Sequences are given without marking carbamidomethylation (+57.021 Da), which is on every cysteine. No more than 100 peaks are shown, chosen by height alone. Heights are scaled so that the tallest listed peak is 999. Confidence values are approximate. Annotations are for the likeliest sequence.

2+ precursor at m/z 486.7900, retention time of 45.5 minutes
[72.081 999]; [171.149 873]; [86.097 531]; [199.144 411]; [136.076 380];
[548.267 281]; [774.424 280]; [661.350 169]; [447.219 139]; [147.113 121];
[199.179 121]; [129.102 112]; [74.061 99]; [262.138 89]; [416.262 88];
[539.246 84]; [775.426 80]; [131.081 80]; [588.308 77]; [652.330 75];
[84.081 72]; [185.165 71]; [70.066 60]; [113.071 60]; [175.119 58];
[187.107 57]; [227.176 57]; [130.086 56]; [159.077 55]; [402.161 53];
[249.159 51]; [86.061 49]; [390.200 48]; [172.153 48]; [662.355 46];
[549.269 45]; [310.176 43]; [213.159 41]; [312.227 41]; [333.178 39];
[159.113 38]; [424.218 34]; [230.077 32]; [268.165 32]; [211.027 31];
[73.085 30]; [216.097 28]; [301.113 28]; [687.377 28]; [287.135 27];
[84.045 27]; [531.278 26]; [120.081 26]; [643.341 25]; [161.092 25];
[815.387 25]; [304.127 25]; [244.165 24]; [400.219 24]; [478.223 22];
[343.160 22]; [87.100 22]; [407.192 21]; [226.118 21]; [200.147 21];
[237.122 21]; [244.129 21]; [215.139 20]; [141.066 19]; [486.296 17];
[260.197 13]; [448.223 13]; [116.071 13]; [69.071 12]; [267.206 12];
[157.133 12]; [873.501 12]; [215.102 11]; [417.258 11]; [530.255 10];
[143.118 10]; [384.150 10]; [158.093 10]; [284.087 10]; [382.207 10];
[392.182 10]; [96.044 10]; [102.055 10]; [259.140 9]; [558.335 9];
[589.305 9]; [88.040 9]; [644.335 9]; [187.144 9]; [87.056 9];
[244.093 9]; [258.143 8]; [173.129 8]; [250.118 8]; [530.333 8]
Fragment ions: y1 (147.113), y2 (262.138), y4 (390.200), y5 (447.219), y6 (548.267), y7 (661.350), y9 (873.501), b2 (199.144), b3 (312.227), y1-H2O (129.102), y1-NH3 (130.086), y2-H2O (244.129), y6-H2O (530.255), y7-H2O (643.341), a2 (171.149), internal TG-CO (131.081), internal TG-H2O (141.066), internal TG (159.077), internal VI-CO (185.165), internal LT-CO (187.144), internal IL-CO (199.179), internal VI (213.159), internal LT (215.139), internal IL (227.176), internal AGD (244.093), internal TGAG (287.135), internal GAGD (301.113), imm. V (72.081), imm. T (74.061), imm. K-NH3 (84.081), imm. L/I (86.097), imm. D (88.040), imm. V isotope (73.085), imm. L/I isotope (87.100), a2 isotope (172.153), b2 isotope (200.147), y5 isotope (448.223), y6 isotope (549.269), y7-H2O isotope (644.335), y7 isotope (662.355)
Best match: VVILTGAGDK
Confidence in the match: 99%
PTMs: none
Theoretical neutral mass: 971.5651 Da
Error: +0.3 ppm
Backbone bonds with an ion: 8 of 9

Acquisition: Recorded for this sample: organism: human gut metagenome; material: feces. Proteolysis was carried out with trypsin. Note that the instrument was Q Exactive HF.